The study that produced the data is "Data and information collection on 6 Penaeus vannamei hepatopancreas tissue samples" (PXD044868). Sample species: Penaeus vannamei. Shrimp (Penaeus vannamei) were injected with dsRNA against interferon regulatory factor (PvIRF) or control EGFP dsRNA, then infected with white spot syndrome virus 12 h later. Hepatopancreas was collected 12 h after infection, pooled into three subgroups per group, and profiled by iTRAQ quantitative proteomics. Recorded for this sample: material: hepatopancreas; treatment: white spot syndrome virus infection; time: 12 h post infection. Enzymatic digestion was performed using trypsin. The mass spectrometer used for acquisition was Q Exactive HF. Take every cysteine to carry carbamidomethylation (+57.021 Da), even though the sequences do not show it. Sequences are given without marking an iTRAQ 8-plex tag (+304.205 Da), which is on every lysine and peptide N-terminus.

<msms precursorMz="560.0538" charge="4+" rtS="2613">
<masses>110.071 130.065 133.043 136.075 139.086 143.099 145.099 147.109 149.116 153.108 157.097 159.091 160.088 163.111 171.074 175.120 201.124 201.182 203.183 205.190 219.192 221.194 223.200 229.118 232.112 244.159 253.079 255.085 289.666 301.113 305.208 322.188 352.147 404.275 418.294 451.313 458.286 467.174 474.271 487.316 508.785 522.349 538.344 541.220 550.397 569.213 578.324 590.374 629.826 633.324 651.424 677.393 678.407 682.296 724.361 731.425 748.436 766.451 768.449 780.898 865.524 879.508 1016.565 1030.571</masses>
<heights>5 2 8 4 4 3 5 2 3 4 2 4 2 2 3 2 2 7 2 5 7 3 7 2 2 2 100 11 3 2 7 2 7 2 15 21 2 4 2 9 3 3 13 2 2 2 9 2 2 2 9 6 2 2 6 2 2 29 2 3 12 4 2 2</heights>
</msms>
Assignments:
* 451.313 = y(1)
* 522.349 = y(2)
* 879.508 = y(5)
* 1016.565 = y(6)
* 508.785 = y(6)++
* 724.361 = y(10)++
* 780.898 = y(11)++
* 418.294 = b(1)
* 578.324 = b(2)
* 677.393 = b(3)
* 629.826 = y(8)-NH3++
* 110.071 = imm. H
* 133.043 = imm. C(cam)
* 305.208 = tag ion
Peptide call: ICVLGDQMHIDEAK
How sure: 0.99
Chemical formula: C82[13C]14H161N25[15N]2O29S2
Theoretical neutral mass: 2236.1805 Da
Precursor error: +2.5 ppm
Explained intensity: 23%
Bond coverage: 8 of 13
Taxon: Penaeus vannamei